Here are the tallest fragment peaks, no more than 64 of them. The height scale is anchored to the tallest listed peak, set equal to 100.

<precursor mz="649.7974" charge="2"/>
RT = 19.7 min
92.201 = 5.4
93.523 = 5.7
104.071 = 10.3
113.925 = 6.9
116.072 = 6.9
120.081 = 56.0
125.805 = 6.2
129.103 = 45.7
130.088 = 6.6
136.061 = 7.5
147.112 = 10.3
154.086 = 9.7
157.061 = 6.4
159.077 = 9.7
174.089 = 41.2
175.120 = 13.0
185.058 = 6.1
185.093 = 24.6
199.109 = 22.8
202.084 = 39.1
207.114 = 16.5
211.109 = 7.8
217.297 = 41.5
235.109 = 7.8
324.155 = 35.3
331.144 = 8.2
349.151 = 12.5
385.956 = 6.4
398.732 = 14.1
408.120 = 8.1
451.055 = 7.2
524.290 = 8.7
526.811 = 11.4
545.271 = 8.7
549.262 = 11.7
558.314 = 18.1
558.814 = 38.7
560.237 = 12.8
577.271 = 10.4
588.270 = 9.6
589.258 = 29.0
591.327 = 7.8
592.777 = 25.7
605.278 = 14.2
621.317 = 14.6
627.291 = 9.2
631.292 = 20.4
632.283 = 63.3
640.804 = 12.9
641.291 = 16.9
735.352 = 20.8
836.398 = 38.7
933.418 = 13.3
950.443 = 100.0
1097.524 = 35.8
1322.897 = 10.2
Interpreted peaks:
mz,ion
147.112,y1 +K
735.352,y6
836.398,y7 +T
950.443,y8 +N
1097.524,y9 +F
549.262,y9^2+
592.777,y10^2+ +S
202.084,b2 +NS
349.151,b3 +F
129.103,y1-H2O
130.088,y1-NH3
933.418,y8-NH3
185.058,b2-NH3
331.144,b3-H2O
174.089,a2
641.291,precursor-NH3^2+
207.114,internal SF-CO
235.109,internal SF
120.081,immonium F
Proposed peptide: NSFNTDEDTKK
Reliability: 0.99
Mods: none; Elemental formula: C53H83N15O23; Monoisotopic mass: 1297.5786 Da; Mass error: +1.2 ppm; Intensity explained: 48%; Protein: UTP--glucose-1-phosphate uridylyltransferase (UGP2, Q16851); Organism: Homo sapiens; Order not fixed by the main ion series: D6-K10

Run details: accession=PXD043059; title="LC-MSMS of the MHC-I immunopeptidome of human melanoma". The sample originates from Homo sapiens. Sample details: extract: MHC class I immunoprecipitated peptides. Protease: none. Instrument for these spectra: orbitrap.